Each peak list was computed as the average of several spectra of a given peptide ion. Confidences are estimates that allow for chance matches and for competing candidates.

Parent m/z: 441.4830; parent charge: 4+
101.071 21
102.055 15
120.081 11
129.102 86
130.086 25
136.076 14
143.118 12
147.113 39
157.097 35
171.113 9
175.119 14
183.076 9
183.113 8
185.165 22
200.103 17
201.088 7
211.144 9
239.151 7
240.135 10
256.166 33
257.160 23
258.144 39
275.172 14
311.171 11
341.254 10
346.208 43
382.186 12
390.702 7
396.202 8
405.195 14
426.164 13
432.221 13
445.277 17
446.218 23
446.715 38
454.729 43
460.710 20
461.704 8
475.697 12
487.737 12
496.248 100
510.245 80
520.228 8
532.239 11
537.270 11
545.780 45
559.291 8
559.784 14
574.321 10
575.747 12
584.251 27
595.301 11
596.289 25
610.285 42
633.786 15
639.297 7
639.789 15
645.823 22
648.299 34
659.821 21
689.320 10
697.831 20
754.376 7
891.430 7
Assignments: 147.113 [y1] | 275.172 [y2] | 346.208 [y3] | 445.277 [y4] | 574.321 [y5] | 648.299 [y12++] | 697.831 [y13++] | 754.376 [y14++] | 157.097 [b2] | 256.166 [b3] | 891.430 [b9] | 130.086 [y1-NH3] | 257.160 [y2-H2O] | 258.144 [y2-NH3] | 639.297 [y12-H2O++] | 639.789 [y12-NH3++] | 689.320 [y13-NH3++] | 129.102 [a2] | 101.071 [Imm-Q] | 102.055 [Imm-E]
Peptide: VGVIVGAEQQVAEVAQK, carrying a potassium ion in place of a proton (+37.956 Da) at an undetermined site
Confidence in the match: 0.99
Alternatives: none found
Source protein: D-methionine-binding lipoprotein MetQ (metQ, P28635)
Location: 35-51
Organism: Escherichia coli

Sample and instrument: The biological material was derived from Escherichia coli. The technique used to fragment the peptides was HCD.